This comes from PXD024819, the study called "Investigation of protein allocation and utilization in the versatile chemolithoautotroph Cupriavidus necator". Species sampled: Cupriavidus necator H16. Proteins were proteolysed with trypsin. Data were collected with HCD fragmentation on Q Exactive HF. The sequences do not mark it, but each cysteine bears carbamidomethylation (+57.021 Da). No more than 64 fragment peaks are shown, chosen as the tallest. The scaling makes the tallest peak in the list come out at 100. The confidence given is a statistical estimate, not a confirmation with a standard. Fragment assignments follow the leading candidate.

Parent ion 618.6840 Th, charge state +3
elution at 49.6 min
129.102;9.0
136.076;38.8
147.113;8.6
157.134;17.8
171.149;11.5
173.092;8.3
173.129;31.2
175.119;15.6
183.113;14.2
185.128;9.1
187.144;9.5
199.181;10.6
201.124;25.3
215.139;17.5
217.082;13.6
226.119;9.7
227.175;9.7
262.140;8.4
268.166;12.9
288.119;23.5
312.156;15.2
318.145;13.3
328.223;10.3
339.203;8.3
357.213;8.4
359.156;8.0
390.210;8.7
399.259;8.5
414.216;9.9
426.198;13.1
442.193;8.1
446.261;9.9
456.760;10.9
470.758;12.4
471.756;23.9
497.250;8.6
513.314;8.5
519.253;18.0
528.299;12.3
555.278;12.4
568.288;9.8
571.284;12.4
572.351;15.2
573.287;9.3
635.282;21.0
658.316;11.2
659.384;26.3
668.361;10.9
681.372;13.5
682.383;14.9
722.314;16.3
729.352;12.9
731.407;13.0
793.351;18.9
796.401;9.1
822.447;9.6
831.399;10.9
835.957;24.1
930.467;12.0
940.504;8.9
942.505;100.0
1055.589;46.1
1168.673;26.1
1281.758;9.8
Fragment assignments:
| m/z | ion |
|---|---|
| 147.113 | y1 |
| 262.140 | y2 |
| 446.261 | y4 |
| 682.383 | y6 |
| 942.505 | y8 |
| 471.756 | y8++ |
| 1055.589 | y9 |
| 528.299 | y9++ |
| 1168.673 | y10 |
| 1281.758 | y11 |
| 201.124 | b2 |
| 573.287 | b6 |
| 129.102 | y1-H2O |
| 357.213 | y3-H2O |
| 183.113 | b2-H2O |
| 312.156 | b3-H2O |
| 555.278 | b6-H2O |
| 668.361 | b7-H2O |
| 731.407 | b14-H2O++ |
| 173.129 | a2 |
| 157.134 | internal AI-CO |
| 173.092 | internal AT |
| 185.128 | internal AI |
| 187.144 | internal TL-CO |
| 199.181 | internal LI-CO |
| 215.139 | internal TL |
| 217.082 | internal SE |
| 227.175 | internal LI |
| 288.119 | internal SEA |
| 328.223 | internal TLI |
| 359.156 | internal SEAA |
| 399.259 | internal ATLI |
| 497.250 | internal PYHV |
| 568.288 | internal PYHVA |
| 681.372 | internal PYHVAI |
| 136.076 | imm(Y) |
Best candidate: ISEAATLILPYHVAIDK (0.99)
PTMs: none
Formula: C86H140N20O25
Matched intensity: 63%
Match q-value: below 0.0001
Protein: Adenylosuccinate synthetase (purA, A0A1K0JQT4)
Protein positions: 107-123
Precursor neutral mass: 1853.030 Da
Order not fixed by the main ion series: I1-S2, E3-T6, P10-Y11, H12-V13, A14-I15